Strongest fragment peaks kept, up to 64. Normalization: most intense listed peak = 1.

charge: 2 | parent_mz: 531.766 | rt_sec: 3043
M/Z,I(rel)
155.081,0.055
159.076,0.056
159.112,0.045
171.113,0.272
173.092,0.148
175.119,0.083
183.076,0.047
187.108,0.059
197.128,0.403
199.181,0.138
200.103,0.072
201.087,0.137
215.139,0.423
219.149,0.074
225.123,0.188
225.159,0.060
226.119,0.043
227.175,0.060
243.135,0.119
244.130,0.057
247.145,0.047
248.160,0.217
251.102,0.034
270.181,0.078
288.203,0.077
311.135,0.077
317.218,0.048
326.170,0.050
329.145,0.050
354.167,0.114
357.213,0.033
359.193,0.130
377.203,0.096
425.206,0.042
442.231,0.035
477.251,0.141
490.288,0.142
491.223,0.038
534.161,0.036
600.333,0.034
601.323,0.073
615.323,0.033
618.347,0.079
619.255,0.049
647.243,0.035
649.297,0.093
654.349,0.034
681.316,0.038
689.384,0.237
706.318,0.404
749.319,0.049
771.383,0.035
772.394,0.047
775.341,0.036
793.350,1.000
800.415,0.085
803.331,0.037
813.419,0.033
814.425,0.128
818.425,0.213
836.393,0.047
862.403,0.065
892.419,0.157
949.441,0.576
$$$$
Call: IGVSGGDC[Carbamidomethyl]GIK, confident
Modifications: carbamidomethylation on C8; Monoisotopic mass: 1061.5175 Da; Cleavages seen: 8 of 10; Protein: Uncharacterized protein aq_1436 (aq_1436, O67427); Protein's organism: Aquifex aeolicus; Neutral mass: 1061.517 Da
Peak annotations:
317.22	y_3
477.25	y_4
649.30	y_6
706.32	y_7
793.35	y_8
892.42	y_9
949.44	y_10
171.11	b_2
270.18	b_3
357.21	b_4
803.33	b_9
775.34	y_8-18
226.12	int. GVS-18
244.13	int. GVS

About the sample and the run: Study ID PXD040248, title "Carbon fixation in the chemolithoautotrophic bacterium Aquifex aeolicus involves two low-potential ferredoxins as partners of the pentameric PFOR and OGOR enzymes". The sample material stems from Aquifex aeolicus. Shotgun proteomic profiling of the chemolithoautotrophic hyperthermophile Aquifex aeolicus grown on hydrogen, thiosulfate and CO2, to check which carbon fixation enzymes (reverse TCA cycle, putative Wood-Ljungdahl-like pathway) are produced. These two runs are duplicate total-protein extracts prepared with the S-Trap method; there is no experimental contrast. Peptides were generated by digestion with trypsin. The measurements used Q Exactive as the mass spectrometer and HCD for fragmentation.